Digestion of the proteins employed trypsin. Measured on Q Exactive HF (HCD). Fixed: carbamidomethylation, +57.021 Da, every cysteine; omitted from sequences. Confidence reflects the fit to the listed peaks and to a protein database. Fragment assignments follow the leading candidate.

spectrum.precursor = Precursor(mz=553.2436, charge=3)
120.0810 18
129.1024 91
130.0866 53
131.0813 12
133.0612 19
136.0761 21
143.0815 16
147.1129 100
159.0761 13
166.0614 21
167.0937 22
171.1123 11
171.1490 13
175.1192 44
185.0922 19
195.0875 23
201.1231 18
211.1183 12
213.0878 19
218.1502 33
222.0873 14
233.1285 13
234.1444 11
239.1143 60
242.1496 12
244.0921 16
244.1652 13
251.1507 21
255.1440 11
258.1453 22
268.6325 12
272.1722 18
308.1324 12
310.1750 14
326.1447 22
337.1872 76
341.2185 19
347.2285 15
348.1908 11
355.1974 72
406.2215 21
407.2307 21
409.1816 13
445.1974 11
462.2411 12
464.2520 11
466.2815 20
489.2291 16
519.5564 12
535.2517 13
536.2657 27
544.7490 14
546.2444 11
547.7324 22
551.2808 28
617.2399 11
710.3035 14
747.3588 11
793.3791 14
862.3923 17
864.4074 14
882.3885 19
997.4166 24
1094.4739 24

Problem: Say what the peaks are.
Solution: 147.1129 is y1 | 129.1024 is y1-H2O | 239.1143 is b2 | 130.0866 is y1-NH3 | 551.2808 is y5 | 997.4166 is y9 | 1094.4739 is y10 | 326.1447 is b3 | 547.7324 is y10++ | 136.0761 is imm Y | 407.2307 is y3 | 882.3885 is y8 | 310.1750 is y2 | 710.3035 is y13++ | 409.1816 is b4-H2O | 308.1324 is b3-H2O | 211.1183 is a2 | 519.5564 is y14+++ | 617.2399 is b12-H2O++ | 546.2444 is b5-H2O | 464.2520 is y4

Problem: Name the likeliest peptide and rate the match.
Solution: THSTHPDSEDSGPYK, 0.99